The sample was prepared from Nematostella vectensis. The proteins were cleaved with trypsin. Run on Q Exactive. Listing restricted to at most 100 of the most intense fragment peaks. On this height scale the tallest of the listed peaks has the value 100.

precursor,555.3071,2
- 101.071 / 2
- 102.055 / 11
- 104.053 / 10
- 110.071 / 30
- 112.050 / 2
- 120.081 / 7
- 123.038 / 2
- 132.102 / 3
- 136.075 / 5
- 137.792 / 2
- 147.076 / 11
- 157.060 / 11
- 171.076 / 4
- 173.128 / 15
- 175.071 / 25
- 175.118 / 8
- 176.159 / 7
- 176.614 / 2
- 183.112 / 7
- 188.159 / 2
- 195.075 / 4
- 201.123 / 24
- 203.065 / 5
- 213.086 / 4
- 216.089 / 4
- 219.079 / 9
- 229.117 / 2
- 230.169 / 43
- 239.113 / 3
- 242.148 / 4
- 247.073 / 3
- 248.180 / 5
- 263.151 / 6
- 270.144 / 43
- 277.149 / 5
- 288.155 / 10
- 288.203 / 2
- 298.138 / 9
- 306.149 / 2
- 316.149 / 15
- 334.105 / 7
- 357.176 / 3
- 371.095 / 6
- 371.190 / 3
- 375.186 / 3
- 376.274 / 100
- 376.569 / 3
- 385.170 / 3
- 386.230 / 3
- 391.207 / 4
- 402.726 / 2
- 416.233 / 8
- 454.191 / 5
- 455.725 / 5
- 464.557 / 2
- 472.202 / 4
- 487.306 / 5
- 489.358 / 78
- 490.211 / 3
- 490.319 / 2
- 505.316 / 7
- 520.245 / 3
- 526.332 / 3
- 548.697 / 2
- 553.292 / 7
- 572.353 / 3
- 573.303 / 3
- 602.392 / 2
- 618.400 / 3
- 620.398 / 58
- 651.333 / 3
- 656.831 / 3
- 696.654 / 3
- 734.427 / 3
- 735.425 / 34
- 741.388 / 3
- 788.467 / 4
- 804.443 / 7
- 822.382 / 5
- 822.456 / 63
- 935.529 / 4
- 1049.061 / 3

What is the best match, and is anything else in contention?
SSLSDMLK(tmt)
Confidence: 0.99

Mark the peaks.
imm M at 104.05; a2 at 147.08; b2-H2O at 157.06; SL-CO internal at 173.13; b2 at 175.07; SL-H2O internal at 183.11; SL internal at 201.12; SD internal at 203.07; DM-CO internal at 219.08; tag ion at 230.17; DM internal at 247.07; b3-H2O at 270.14; b3 at 288.16; LSD-H2O internal at 298.14; LSD internal at 316.15; SDM internal at 334.11; b4-H2O at 357.18; b4 at 375.19; y1 at 376.27; y5-H2O 2+ at 402.73; b5-H2O at 472.20; y2 at 489.36; b5 at 490.21; y3-H2O at 602.39; y3 at 620.40; y4 at 735.43; y5-H2O at 804.44; y5 at 822.46

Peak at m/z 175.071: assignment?
The identity of the m/z 175.071 peak is b2: the first 2 residues (SS), charge 1+.

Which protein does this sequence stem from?
FAS1 domain-containing protein (NEMVEDRAFT_v1g238669, A7RJ38), residues 544 to 551.

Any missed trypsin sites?
No missed cleavages.